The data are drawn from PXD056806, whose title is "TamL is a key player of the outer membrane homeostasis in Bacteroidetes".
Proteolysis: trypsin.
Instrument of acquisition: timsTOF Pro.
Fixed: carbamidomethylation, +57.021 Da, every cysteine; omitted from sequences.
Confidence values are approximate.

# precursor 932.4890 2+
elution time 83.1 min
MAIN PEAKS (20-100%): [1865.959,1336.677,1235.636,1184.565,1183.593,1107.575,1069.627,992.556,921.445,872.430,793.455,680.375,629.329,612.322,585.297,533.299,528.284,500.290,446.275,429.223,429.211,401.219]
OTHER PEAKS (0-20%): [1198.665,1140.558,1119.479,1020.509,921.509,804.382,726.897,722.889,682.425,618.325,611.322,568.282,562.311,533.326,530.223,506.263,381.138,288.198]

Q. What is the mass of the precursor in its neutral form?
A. 1862.963 Da, calculated as (m/z − 1.00728) × 2.

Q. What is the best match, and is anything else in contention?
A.
1) [Gln->pyro-Glu]-QLGFVTQDAQLFSGTIR (prob. 99%)

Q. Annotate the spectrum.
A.
y2: 288.198
y4: 446.275
y5: 533.299
y6: 680.375
y7: 793.455
y8: 921.509
y9: 992.556
y10: 1107.575
y11: 1235.636
y11 2+: 618.325
y12: 1336.677
b4: 429.211
b5: 528.284
b6: 629.329
b8: 872.430
b6-H2O: 611.322
a4: 401.219
a5: 500.290

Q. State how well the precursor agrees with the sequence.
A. Calculated m/z: 932.4836; error: +5.8 ppm.